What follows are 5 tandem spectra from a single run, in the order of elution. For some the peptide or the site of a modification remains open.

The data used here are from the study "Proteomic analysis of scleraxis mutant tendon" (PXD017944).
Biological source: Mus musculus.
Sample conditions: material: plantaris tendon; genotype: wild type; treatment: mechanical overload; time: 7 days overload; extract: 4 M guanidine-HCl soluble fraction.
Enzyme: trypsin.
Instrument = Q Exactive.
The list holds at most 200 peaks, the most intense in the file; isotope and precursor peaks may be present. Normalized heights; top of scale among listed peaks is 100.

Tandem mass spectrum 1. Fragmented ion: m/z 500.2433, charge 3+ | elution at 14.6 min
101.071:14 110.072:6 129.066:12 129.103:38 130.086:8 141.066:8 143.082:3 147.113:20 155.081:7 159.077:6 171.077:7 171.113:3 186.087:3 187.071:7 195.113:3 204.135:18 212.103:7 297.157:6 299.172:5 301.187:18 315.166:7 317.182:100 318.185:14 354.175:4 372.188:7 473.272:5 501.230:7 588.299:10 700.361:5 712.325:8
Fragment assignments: 101.07 int. GA-CO, 129.07 int. GA, 129.10 y1-H2O, 130.09 y1-NH3, 143.08 int. P(+15.99)G-CO, 147.11 y1, 155.08 int. PG, 159.08 a2, 171.08 int. P(+15.99)G, 186.09 int. GGA, 187.07 b2, 204.14 y2, 212.10 int. PGG, 297.16 b3-H2O, 299.17 y3-H2O, 315.17 b3, 317.18 y3, 318.19 y3 13C, 354.18 b4-H2O, 372.19 b4, 473.27 y5, 588.30 y6, 712.33 b8
Rank 1: GEKGEPGGAGADGVP(+15.99)GK
Match confidence: 75%
Alternatives: n/a
Measured neutral mass: 1497.708 Da

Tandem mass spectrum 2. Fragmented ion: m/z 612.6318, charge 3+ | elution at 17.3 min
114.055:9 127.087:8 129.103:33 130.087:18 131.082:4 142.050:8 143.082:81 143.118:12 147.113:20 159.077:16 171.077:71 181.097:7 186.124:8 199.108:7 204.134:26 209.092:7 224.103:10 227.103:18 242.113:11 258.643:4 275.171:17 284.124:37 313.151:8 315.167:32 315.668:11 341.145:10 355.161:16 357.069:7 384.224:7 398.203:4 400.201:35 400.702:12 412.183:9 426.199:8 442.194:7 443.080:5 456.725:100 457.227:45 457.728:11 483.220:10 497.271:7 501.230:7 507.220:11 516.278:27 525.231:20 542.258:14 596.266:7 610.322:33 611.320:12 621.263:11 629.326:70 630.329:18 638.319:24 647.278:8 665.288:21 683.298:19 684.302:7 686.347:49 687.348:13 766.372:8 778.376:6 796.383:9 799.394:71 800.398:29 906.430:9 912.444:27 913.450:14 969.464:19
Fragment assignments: 129.10 y1-H2O, 130.09 y1-NH3, 131.08 a2, 143.08 int. AA, 147.11 y1, 159.08 b2, 171.08 int. P(+15.99)G, 186.12 y2-H2O, 199.11 int. P(+15.99)P(+15.99)-CO, 204.13 y2, 227.10 int. P(+15.99)P(+15.99), 242.11 int. AGP(+15.99), 258.64 y6^2, 275.17 y3, 284.12 int. P(+15.99)GP(+15.99), 313.15 int. P(+15.99)GAA, 315.17 y7^2, 315.67 y7^2 13C, 341.15 int. GP(+15.99)P(+15.99)G, 355.16 int. AGP(+15.99)P(+15.99), 398.20 a5, 400.20 y9^2, 400.70 y9^2 13C, 426.20 b5, 456.73 y10^2, 457.23 y10^2 13C, 457.73 y10^2 13C2, 483.22 int. P(+15.99)P(+15.99)GAAG, 516.28 y6, 525.23 int. PP(+15.99)GP(+15.99)SG, 629.33 y7, 630.33 y7 13C, 665.29 b8-H2O, 683.30 b8, 684.30 b8 13C, 686.35 y8, 687.35 y8 13C, 778.38 b9-H2O, 796.38 b9, 799.39 y9, 800.40 y9 13C, 906.43 b11-H2O, 912.44 y10, 913.45 y10 13C, 969.46 y11
Rank 1: TGPP(+15.99)GP(+15.99)SGIAGP(+15.99)P(+15.99)GP(+15.99)P(+15.99)GAAGK
Match confidence: 35%
Alternatives: TGP(+15.99)P(+15.99)GPSGIAGP(+15.99)P(+15.99)GP(+15.99)P(+15.99)GAAGK (35%)
The doubt is over which residue is modified.
Measured neutral mass: 1834.874 Da

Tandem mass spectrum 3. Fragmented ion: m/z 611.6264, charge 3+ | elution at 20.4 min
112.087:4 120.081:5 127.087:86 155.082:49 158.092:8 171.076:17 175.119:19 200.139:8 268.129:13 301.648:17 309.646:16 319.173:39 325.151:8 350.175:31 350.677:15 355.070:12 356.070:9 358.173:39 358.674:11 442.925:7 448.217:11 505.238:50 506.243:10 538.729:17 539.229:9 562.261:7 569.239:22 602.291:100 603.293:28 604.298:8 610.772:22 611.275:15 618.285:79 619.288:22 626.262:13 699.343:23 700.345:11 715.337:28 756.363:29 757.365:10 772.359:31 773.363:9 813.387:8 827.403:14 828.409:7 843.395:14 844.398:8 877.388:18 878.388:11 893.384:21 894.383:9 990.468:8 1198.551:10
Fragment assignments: 112.09 Imm-R-NH3, 127.09 a2, 155.08 b2, 158.09 y1-NH3, 171.08 int. P(+15.99)G, 175.12 y1, 268.13 b3, 309.65 y6^2, 319.17 y3, 325.15 b4, 358.17 y7^2, 358.67 y7^2 13C, 448.22 y4, 505.24 y5, 506.24 y5 13C, 569.24 b6, 618.29 y6, 619.29 y6 13C, 626.26 b7, 715.34 y7, 772.36 y8, 773.36 y8 13C, 843.40 y9, 844.40 y9 13C, 877.39 b10, 878.39 b10 13C, 990.47 b11
Rank 1: GPP(+15.99)GP(+15.99)MGPPGLAGPP(+15.99)GESGR
Match confidence: 25%
Alternatives: GPP(+15.99)GPM(+15.99)GPPGLAGPP(+15.99)GESGR (25%); GPP(+15.99)GPMGPP(+15.99)GLAGPP(+15.99)GESGR (5%)
The doubt is over which residue is modified.
Measured neutral mass: 1831.857 Da

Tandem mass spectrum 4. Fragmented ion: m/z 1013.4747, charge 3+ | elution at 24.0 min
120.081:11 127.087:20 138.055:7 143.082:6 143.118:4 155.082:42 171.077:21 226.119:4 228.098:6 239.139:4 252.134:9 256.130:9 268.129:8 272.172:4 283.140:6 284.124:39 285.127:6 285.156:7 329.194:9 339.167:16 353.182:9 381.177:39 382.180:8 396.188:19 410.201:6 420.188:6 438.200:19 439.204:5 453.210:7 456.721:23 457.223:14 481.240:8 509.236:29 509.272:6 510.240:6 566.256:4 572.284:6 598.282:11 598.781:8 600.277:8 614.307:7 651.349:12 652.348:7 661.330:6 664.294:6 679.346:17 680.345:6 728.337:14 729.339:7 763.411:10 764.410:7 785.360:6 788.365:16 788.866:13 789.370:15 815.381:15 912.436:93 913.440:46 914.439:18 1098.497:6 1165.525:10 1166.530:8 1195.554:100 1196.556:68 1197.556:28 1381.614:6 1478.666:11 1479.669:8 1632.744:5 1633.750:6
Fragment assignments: 120.08 Imm-F, 127.09 int. GP-CO, 143.08 int. P(+15.99)G-CO, 143.12 a2, 155.08 int. GP, 171.08 int. P(+15.99)G, 226.12 int. PQ, 252.13 int. GPP, 268.13 int. P(+15.99)GP, 272.17 y2, 283.14 int. GPQ, 284.12 int. PGE, 285.13 int. PGE 13C, 329.19 y3, 339.17 int. PP(+15.99)GA, 381.18 int. P(+15.99)GPP(+15.99), 382.18 int. P(+15.99)GPP(+15.99) 13C, 396.19 int. P(+15.99)GPQ, 438.20 int. P(+15.99)GPP(+15.99)G, 439.20 int. P(+15.99)GPP(+15.99)G 13C, 453.21 int. P(+15.99)GPQG, 456.72 y10^2, 457.22 y10^2 13C, 509.24 int. P(+15.99)GPP(+15.99)GA, 510.24 int. P(+15.99)GPP(+15.99)GA 13C, 598.28 y13^2, 598.78 y13^2 13C, 600.28 int. P(+15.99)GPQGF, 614.31 y6, 651.35 a8, 652.35 a8 13C, 661.33 b8-H2O, 679.35 b8, 680.35 b8 13C, 788.37 y17^2, 788.87 y17^2 13C, 789.37 y17^2 13C2, 815.38 y9, 912.44 y10, 913.44 y10 13C, 914.44 y10 13C2, 1098.50 y12, 1195.55 y13, 1196.56 y13 13C, 1197.56 y13 13C2, 1381.61 y15, 1478.67 y16, 1479.67 y16 13C, 1632.74 y18, 1633.75 y18 13C
Rank 1: GLP(+15.99)GPP(+15.99)GAP(+15.99)GPQGFQGPPGEPGEPGGSGPMGPR
Match confidence: 35%
Alternatives: n/a
Measured neutral mass: 3037.402 Da

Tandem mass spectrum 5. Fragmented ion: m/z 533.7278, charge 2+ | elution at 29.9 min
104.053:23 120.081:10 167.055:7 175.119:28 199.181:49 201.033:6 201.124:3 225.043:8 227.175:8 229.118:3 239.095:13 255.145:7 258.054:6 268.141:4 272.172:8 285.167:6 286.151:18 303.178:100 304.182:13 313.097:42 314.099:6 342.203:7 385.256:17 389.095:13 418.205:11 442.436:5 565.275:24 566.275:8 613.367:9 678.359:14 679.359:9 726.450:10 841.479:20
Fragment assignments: 104.05 Imm-M, 120.08 Imm-F, 175.12 y1, 201.03 b2, 258.05 b3, 285.17 y2-H2O, 286.15 y2-NH3, 303.18 y2, 304.18 y2 13C, 389.10 b4, 418.21 y3, 565.28 y4, 566.28 y4 13C, 678.36 y5, 679.36 y5 13C
Rank 1: C(+39.99)GGMLFDQR
Match confidence: 75%
Alternatives: n/a
Measured neutral mass: 1065.441 Da